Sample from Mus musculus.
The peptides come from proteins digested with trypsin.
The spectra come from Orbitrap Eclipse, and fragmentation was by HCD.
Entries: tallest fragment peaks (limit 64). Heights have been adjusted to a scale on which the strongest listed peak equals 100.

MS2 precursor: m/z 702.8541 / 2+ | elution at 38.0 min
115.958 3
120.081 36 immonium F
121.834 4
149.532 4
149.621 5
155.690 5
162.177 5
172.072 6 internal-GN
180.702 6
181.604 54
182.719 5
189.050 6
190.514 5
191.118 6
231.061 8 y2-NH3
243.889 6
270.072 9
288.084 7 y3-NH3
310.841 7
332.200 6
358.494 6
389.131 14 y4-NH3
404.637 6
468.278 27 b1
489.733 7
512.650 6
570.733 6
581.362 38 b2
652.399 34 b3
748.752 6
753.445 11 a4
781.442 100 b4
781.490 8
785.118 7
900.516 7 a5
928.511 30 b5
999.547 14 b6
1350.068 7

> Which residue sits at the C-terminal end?
Aspartate, i.e. D.

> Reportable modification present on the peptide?
Yes. Reportable: a TMTpro tag on the N-terminus.

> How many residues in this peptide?
It has 10 residues.

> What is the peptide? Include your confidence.
[+304.2071]-YLAEFATGND, near certain, 99%

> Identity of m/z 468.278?
For m/z 468.278, the assignment is b1: the first residue (Y), charge 1+.

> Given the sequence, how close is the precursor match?
Against the calculated m/z of 702.8520, the error is +3.1 ppm.

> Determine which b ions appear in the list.
b1, b2, b3, b4, b5 and b6.